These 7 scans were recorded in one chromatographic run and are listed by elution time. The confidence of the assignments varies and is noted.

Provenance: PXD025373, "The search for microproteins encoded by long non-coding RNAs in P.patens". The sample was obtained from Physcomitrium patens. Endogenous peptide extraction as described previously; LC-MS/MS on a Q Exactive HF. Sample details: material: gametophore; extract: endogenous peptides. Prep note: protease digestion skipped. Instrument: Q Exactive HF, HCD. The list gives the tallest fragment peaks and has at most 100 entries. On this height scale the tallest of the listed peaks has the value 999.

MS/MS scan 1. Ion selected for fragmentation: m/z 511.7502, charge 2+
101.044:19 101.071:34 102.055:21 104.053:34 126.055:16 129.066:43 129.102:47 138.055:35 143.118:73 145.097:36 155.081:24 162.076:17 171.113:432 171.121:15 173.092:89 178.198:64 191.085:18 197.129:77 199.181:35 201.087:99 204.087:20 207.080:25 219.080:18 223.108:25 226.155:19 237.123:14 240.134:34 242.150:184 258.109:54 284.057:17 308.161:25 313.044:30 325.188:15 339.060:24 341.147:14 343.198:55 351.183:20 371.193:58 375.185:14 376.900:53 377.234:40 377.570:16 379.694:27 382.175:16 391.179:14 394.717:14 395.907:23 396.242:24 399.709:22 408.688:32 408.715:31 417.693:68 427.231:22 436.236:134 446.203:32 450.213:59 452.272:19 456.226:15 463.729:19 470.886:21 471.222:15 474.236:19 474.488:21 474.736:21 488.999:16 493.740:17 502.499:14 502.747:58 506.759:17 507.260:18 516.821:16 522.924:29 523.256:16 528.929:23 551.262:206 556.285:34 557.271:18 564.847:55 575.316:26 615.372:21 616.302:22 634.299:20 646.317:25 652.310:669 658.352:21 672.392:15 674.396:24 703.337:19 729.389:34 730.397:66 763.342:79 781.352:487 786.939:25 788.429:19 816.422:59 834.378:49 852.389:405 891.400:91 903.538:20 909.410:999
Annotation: [(207.08, "y2 +MG"), (450.21, "y4 +RS"), (551.26, "y5 +T"), (652.31, "y6 +T"), (781.35, "y7 +E"), (391.18, "y7²⁺"), (852.39, "y8 +A"), (909.41, "y9 +G"), (171.11, "b2 +LG"), (242.15, "b3 +A"), (371.19, "b4 +E"), (729.39, "b7 +TTR"), (816.42, "b8 +S"), (408.72, "b8²⁺"), (474.24, "b9²⁺ +M"), (634.30, "y6-H2O"), (763.34, "y7-H2O"), (382.18, "y7-H2O²⁺"), (834.38, "y8-H2O"), (417.69, "y8-H2O²⁺"), (891.40, "y9-H2O"), (446.20, "y9-H2O²⁺"), (399.71, "b8-H2O²⁺"), (143.12, "a2"), (343.20, "a4"), (788.43, "a8"), (502.75, "precursor-H2O²⁺"), (101.07, "GA-CO internal"), (129.07, "GA internal"), (173.09, "AE-CO internal"), (191.09, "SM-CO internal"), (201.09, "AE internal"), (219.08, "SM internal"), (258.11, "GAE internal"), (102.06, "imm E"), (104.05, "imm M"), (474.74, "b9²⁺ isotope")]
Sequence: LGAETTRSMG
Estimated probability: 0.99

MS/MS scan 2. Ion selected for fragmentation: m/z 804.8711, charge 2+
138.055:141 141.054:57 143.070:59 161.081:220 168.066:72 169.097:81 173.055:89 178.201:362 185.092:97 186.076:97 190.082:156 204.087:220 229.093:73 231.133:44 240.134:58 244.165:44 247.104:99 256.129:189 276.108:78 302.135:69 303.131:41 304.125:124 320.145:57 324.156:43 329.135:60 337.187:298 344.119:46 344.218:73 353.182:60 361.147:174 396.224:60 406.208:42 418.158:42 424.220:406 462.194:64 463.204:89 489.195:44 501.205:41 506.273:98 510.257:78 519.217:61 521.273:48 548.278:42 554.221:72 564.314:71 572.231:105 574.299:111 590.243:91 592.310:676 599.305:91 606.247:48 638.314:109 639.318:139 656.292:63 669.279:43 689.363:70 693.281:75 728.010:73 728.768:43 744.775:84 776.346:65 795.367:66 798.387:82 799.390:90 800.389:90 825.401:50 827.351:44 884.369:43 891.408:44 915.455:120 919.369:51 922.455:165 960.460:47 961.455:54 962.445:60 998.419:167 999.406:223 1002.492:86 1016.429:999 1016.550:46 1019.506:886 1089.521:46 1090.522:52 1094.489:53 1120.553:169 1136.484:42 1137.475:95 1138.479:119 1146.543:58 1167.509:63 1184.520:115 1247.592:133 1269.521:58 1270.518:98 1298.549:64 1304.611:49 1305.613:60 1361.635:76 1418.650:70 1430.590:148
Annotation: [(244.17, "y2 +PK"), (599.31, "y5 +PEE"), (825.40, "y7 +PE"), (922.46, "y8 +P"), (1019.51, "y9 +P"), (510.26, "y9²⁺"), (1120.55, "y10 +T"), (303.13, "b3 +SSQ"), (418.16, "b4 +D"), (489.20, "b5 +A"), (590.24, "b6 +T"), (572.23, "b6-H2O"), (669.28, "b7-H2O")]
Sequence: SSQDATPPPEPEEPK
Estimated probability: 0.98
Looks chimeric with: SPAPAPAPPESSGTGGGGN, 2+, precursor 804.37. Ions: b2 185.09, y2 190.08, y3 247.10, b3 256.13, y4 304.13, b4 353.18, y5 361.15, b5 424.22, y6 462.19, y7 519.22, b6 521.27, b7 592.31, y8 606.25, b8 689.36, y9 693.28, b10 915.46, b11 1002.49, y12 1016.43, b12 1089.52, b13 1146.54, y14 1184.52, b14 1247.59, b15 1304.61, b16 1361.64, b17 1418.65

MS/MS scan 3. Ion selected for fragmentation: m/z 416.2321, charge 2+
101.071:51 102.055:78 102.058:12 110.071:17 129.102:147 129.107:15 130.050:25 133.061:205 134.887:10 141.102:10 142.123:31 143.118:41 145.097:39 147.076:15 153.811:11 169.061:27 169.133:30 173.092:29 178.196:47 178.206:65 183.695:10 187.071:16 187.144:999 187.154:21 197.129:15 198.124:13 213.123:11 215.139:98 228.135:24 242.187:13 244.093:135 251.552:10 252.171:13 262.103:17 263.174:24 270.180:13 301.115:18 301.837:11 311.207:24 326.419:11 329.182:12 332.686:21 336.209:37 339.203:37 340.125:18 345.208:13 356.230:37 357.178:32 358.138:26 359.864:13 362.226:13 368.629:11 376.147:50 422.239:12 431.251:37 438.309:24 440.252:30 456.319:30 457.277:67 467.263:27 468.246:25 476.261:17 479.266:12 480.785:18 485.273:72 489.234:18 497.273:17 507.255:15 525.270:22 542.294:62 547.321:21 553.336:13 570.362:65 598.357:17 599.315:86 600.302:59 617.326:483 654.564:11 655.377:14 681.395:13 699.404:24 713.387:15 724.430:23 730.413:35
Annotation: [(133.06, "y2 +GG"), (262.10, "y3 +E"), (376.15, "y4 +N"), (489.23, "y5 +I"), (617.33, "y6 +K"), (730.41, "y7 +I"), (215.14, "b2 +TI"), (456.32, "b4 +KI"), (570.36, "b5 +N"), (699.40, "b6 +E"), (244.09, "y3-H2O"), (358.14, "y4-H2O"), (599.32, "y6-H2O"), (600.30, "y6-NH3"), (713.39, "y7-NH3"), (197.13, "b2-H2O"), (438.31, "b4-H2O"), (553.34, "b5-NH3"), (681.40, "b6-H2O"), (187.14, "a2"), (169.06, "EG-H2O internal"), (187.07, "EG internal"), (228.14, "IN internal"), (242.19, "IK internal"), (301.12, "NEG internal"), (356.23, "KIN internal"), (357.18, "INE internal"), (485.27, "KINE internal"), (102.06, "imm E")]
Sequence: TIKINEGG
Estimated probability: 0.98

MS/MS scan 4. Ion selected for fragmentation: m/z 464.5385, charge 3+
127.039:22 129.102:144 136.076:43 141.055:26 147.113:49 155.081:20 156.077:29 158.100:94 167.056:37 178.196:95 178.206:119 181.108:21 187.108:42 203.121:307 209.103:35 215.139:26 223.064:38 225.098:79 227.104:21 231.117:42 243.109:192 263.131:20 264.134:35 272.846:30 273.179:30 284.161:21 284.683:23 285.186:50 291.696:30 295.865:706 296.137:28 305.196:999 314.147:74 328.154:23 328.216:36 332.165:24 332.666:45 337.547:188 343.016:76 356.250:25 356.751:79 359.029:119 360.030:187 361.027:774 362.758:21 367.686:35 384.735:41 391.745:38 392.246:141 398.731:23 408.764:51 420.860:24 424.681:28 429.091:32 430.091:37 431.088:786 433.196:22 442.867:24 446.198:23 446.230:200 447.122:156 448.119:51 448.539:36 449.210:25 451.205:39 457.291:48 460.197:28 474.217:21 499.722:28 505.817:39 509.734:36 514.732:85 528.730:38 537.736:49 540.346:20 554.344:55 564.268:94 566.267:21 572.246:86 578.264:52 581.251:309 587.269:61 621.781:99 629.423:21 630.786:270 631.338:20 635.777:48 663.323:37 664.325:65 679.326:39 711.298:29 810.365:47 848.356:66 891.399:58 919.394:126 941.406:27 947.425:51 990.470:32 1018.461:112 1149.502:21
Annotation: [(243.11, "y2 +HS"), (314.15, "y3 +A"), (451.21, "y4 +H"), (499.72, "y8²⁺"), (581.25, "y9²⁺ +Y"), (630.79, "y10²⁺ +V"), (420.86, "y10³⁺"), (231.12, "b2 +MV"), (679.33, "b5 +YRE"), (810.37, "b6 +M"), (941.41, "b7 +M"), (1149.50, "b9 +HA"), (225.10, "y2-H2O"), (296.14, "y3-H2O"), (433.20, "y4-H2O"), (572.25, "y9-H2O²⁺"), (621.78, "y10-H2O²⁺"), (203.12, "a2"), (136.08, "imm Y")]
Sequence: MVYREMMHAHS
Estimated probability: 0.99

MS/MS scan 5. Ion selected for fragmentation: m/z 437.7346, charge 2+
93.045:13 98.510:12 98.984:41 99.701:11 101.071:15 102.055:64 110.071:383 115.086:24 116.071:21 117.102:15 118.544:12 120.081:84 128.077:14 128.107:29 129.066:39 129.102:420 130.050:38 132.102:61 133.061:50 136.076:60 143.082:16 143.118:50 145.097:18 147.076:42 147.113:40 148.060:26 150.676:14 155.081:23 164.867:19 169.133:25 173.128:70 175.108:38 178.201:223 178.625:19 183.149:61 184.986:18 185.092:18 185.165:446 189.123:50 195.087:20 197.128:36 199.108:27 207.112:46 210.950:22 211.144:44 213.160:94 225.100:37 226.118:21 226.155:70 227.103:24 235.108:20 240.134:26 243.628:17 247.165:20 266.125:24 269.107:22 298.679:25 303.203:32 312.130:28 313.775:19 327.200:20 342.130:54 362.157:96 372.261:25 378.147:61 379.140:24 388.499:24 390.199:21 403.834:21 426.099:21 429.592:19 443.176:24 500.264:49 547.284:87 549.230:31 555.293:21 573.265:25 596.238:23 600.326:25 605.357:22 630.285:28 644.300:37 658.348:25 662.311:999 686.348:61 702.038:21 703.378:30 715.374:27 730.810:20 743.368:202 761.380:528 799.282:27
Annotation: [(132.10, "y1 +L"), (189.12, "y2 +G"), (547.28, "y5 +RDS"), (662.31, "y6 +D"), (761.38, "y7 +V"), (213.16, "b2 +LV"), (686.35, "b6"), (743.37, "b7 +G"), (644.30, "y6-H2O"), (185.17, "a2"), (658.35, "a6"), (715.37, "a7")]
Sequence: LVDRDSGL
Estimated probability: 0.90

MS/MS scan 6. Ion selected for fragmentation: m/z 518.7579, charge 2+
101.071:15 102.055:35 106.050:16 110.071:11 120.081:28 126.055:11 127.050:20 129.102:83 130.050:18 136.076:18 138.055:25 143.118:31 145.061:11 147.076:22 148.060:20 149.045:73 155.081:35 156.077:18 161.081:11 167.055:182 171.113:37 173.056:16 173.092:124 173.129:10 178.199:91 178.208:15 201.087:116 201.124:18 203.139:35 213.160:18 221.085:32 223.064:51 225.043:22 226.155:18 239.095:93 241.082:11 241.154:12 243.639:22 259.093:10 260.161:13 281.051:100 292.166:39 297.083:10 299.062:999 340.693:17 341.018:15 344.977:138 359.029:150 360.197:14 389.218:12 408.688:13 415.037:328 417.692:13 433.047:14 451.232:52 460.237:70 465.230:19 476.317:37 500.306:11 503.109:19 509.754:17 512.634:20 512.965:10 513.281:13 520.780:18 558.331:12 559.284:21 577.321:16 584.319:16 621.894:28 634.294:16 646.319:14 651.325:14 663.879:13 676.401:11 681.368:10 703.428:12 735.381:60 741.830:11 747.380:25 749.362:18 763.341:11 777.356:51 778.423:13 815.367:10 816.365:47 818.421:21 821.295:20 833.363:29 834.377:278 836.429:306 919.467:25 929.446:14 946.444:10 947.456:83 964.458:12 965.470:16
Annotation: [(203.14, "y2 +LA"), (260.16, "y3 +G"), (735.38, "y7"), (836.43, "y8 +T"), (965.47, "y9 +E"), (201.09, "b2 +AE"), (559.28, "b5 +TTR"), (646.32, "b6 +S"), (777.36, "b7 +M"), (834.38, "b8 +G"), (417.69, "b8²⁺"), (947.46, "b9 +L"), (818.42, "y8-H2O"), (816.37, "b8-H2O"), (408.69, "b8-H2O²⁺"), (929.45, "b9-H2O"), (465.23, "b9-H2O²⁺"), (173.09, "a2"), (749.36, "a7"), (919.47, "a9"), (509.75, "precursor-H2O²⁺"), (102.06, "imm E")]
Sequence: AETTRSMGLA
Estimated probability: 0.99

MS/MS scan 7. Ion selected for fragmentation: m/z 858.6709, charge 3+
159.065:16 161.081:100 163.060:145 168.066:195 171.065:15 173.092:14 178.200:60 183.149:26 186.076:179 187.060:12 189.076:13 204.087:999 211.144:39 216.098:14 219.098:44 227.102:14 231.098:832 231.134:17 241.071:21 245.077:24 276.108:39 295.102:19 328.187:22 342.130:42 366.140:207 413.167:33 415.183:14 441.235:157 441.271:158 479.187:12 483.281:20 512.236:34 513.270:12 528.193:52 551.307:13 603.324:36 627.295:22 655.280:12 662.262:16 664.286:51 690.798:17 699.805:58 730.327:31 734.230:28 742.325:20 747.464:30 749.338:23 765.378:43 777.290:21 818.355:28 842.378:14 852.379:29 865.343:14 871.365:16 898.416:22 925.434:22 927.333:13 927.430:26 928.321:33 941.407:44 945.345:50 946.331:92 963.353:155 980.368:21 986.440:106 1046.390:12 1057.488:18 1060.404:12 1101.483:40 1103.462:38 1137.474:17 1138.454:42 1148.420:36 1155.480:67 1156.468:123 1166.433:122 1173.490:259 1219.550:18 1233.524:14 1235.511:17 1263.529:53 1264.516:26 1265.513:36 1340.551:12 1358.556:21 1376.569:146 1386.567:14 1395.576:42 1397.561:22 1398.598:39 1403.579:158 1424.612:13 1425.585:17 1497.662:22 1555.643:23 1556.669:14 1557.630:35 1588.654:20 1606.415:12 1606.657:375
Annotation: no ion series assigned
Sequence: unidentified